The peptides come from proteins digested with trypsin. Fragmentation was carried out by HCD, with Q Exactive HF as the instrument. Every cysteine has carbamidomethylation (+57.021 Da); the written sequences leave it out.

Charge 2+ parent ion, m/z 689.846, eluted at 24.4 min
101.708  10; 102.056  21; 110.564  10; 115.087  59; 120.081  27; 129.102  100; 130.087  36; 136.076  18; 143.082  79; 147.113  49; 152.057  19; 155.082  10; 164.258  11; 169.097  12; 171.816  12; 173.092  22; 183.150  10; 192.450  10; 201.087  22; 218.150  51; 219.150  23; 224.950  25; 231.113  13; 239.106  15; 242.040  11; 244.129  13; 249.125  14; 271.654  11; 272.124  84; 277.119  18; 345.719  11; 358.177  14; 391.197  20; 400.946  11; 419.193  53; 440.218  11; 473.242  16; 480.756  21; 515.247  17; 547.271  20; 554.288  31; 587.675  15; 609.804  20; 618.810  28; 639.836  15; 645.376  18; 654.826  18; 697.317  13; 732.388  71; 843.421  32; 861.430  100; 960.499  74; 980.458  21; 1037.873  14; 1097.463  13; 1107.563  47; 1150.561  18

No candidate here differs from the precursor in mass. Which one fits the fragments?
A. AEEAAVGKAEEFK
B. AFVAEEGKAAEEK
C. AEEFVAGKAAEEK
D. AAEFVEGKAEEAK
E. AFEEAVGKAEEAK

D
Totals of matched b and y ions: 2 for A, 4 for B, 4 for C, 13 for D and 4 for E.

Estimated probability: 0.99
Peak annotations:
| m/z | ion |
|---|---|
| 129.102 | y1-H2O |
| 861.430 | y8 |
| 272.124 | b3 |
| 143.082 | b2 |
| 960.499 | y9 |
| 732.388 | y7 |
| 115.087 | a2 |
| 419.193 | b4 |
| 218.150 | y2 |
| 147.113 | y1 |
| 1107.563 | y10 |
| 130.087 | y1-NH3 |
| 843.421 | y8-H2O |
| 554.288 | y10 2+ |
| 618.810 | y11 2+ |
| 120.081 | immonium F |
| 173.092 | internal AE-CO |
| 201.087 | internal AE |
| 102.056 | immonium E |
| 480.756 | y9 2+ |
| 547.271 | y5 |
| 609.804 | y11-H2O 2+ |
| 391.197 | a4 |
| 277.119 | internal EF |
| 249.125 | internal EF-CO |
| 244.129 | a3 |